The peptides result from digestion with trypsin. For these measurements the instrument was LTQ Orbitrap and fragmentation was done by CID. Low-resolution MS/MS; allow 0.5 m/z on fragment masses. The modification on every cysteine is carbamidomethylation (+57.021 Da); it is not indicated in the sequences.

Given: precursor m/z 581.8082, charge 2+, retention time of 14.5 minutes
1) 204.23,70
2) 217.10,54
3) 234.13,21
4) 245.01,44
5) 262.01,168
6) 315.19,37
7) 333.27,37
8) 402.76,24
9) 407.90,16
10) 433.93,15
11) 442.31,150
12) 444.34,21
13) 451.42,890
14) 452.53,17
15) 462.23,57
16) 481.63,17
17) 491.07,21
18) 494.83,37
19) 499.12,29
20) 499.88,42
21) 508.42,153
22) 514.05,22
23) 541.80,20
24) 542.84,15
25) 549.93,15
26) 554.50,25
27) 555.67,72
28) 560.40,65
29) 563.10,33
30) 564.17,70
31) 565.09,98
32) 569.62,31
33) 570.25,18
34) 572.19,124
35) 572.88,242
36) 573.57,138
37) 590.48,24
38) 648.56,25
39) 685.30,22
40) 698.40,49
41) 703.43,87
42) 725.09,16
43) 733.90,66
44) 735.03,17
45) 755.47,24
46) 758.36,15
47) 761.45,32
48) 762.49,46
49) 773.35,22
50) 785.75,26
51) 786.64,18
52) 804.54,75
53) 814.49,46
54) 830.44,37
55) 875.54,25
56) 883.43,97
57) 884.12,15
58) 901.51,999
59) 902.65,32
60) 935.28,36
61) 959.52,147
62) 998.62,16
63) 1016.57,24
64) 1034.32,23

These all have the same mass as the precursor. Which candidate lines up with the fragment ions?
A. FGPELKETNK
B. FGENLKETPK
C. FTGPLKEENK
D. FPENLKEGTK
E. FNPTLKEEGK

The answer is E.

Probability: 0.99
Assigned peaks:
y2: 204.23
a2: 234.13
b2-NH3: 245.01
b2: 262.01
y3-H2O: 315.19
y3: 333.27
y7^2: 402.76
b4-H2O: 442.31
y8^2: 451.42
y4: 462.23
y9^2: 508.42
precursor-H2O^2: 572.88
y5: 590.48
y6: 703.43
y7: 804.54
b7: 830.44
y8-H2O: 883.43
y8: 901.51
y8 13C: 902.65
b8: 959.52
b9: 1016.57